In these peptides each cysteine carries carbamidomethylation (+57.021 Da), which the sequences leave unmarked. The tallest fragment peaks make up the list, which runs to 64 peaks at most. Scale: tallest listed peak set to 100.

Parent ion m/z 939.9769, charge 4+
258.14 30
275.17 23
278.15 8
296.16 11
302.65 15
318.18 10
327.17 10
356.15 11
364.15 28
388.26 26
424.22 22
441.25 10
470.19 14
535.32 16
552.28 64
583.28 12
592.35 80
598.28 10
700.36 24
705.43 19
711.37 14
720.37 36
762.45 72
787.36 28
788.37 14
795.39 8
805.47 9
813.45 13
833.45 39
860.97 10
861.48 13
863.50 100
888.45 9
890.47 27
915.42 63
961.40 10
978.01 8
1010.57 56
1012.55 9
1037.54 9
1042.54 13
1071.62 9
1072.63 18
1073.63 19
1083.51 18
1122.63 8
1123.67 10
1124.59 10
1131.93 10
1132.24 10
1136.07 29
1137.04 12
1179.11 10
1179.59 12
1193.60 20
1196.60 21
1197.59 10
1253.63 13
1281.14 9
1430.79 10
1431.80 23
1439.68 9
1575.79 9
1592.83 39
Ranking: {"SFEPPTQQPAIGFSSVESFKPEENLFTGIGFLQK": 0.99}
PTMs: none
Molecular formula: C174H258N40O53
Precursor error: +1.6 ppm
Explained intensity: 65%
Backbone bonds with an ion: 20 of 33
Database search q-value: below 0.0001
From protein: Anoctamin (EmuJ_000175600, A0A087W085)
Organism: Echinococcus multilocularis
Precursor neutral mass: 3755.878 Da
Order not fixed by the main ion series: S1-E3, P4-Q7, P9-A10, S14-V16, S18-F19, P21-N24, Q33-K34
Ions assigned:
258.14 30 y2-17
275.17 23 y2
278.15 8 internal PPT-18
296.16 11 internal PPT
302.65 15 ?
318.18 10 internal IGF
327.17 10 internal PTQ
356.15 11 internal PEE
364.15 28 b3
388.26 26 y3
424.22 22 internal PPTQ
441.25 10 ?
470.19 14 internal PEEN
535.32 16 y4
552.28 64 internal PPTQQ
583.28 12 ?
592.35 80 y5
598.28 10 ?
700.36 24 ?
705.43 19 y6
711.37 14 ?
720.37 36 ?
762.45 72 y7
787.36 28 b7
788.37 14 ?
795.39 8 ?
805.47 9 ?
813.45 13 ?
833.45 39 ?
860.97 10 y15^2
861.48 13 y15^2 M+1
863.50 100 y8
888.45 9 ?
890.47 27 ?
915.42 63 b8
961.40 10 ?
978.01 8 y17^2
1010.57 56 y9
1012.55 9 ?
1037.54 9 ?
1042.54 13 y18^2
1071.62 9 ?
1072.63 18 ?
1073.63 19 ?
1083.51 18 b10
1122.63 8 ?
1123.67 10 y10
1124.59 10 ?
1131.93 10 y31^3
1132.24 10 ?
1136.07 29 ?
1137.04 12 ?
1179.11 10 y21^2
1179.59 12 ?
1193.60 20 ?
1196.60 21 b11
1197.59 10 ?
1253.63 13 b12
1281.14 9 y23^2
1430.79 10 ?
1431.80 23 ?
1439.68 9 ?
1575.79 9 y14-17
1592.83 39 y14

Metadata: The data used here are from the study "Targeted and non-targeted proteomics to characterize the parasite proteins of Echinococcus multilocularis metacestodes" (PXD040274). Sample origin: Echinococcus multilocularis. Conditions of this sample: material: metacestode vesicle tissue; method: nanoLC C18, Q Exactive, data-dependent label-free. The peptides come from proteins digested with trypsin. Fragmentation method: HCD.